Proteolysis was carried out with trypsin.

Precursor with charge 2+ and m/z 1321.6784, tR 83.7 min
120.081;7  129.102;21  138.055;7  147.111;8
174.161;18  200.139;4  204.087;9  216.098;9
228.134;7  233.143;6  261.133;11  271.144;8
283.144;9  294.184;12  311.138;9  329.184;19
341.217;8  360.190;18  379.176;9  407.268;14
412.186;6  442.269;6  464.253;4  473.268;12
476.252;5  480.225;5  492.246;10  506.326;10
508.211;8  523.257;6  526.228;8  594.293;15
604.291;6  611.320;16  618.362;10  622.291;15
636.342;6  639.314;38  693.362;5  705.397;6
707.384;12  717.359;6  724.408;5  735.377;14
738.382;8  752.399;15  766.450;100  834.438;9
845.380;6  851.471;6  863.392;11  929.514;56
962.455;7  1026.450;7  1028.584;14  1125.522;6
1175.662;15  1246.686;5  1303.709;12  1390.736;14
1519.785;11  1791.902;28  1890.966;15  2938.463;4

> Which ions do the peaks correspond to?
766.450,y_6
929.514,y_7
639.314,b_5
1791.902,y_16
129.102,y_1-H2O
329.184,TNL internal
360.190,VYP internal
611.320,a_5
752.399,b_6
1890.966,y_17
1175.662,y_9
622.291,b_5-NH3
1390.736,y_12
735.377,b_6-NH3
407.268,y_3
1028.584,y_8
294.184,y_2
1303.709,y_11
1519.785,y_13
492.246,YTNL internal
506.326,y_4
216.098,TN internal
283.144,a_2
834.438,b_7-NH3
311.138,b_2
147.111,y_1
341.217,NLI internal
526.228,b_4
508.211,b_4-H2O
120.081,imm. F
228.134,NL internal
442.269,TNLI internal
851.471,b_7
412.186,b_3
523.257,VYPY internal
1246.686,y_10
724.408,a_6
200.139,NL-CO internal

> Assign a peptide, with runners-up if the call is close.
FYTNLIVGSQESGAFVYPYVIFK (confidence 0.99)

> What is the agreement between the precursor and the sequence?
Theoretical m/z = 1321.6807, thus error = -1.7 ppm.

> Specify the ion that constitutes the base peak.
m/z 766.450 is due to y_6, that is, the last 6 residues (PYVIFK), charge 1+.